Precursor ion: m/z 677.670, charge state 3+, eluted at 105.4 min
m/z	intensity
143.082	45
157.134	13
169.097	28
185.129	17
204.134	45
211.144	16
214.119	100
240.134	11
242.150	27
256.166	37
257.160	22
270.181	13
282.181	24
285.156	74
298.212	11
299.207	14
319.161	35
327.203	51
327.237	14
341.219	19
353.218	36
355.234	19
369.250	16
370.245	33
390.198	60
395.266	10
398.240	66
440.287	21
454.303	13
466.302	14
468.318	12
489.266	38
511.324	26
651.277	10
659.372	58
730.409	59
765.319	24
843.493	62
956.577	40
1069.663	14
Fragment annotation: 651.28 = y5, 765.32 = y6 +N
Match: NQITHIDFLAINMSEER - 60%
Likely also present: AAAALILAGLVADGK, charge 2, m/z 677.41; its peaks: 143.08 = b2, 204.13 = y2, 214.12 = b3, 285.16 = b4, 319.16 = y3, 390.20 = y4, 398.24 = b5, 489.27 = y5, 511.32 = b6, 659.37 = y7, 730.41 = y8, 843.49 = y9, 956.58 = y10, 1069.66 = y11

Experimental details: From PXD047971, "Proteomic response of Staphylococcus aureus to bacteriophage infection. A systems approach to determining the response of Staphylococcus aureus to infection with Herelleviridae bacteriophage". Sample species: Staphylococcus aureus. Experimental condition: strain: SA191REV (sequence type 239); material: cells; medium: LB. Proteins were cut into peptides with trypsin. The peptides were measured on Q Exactive HF.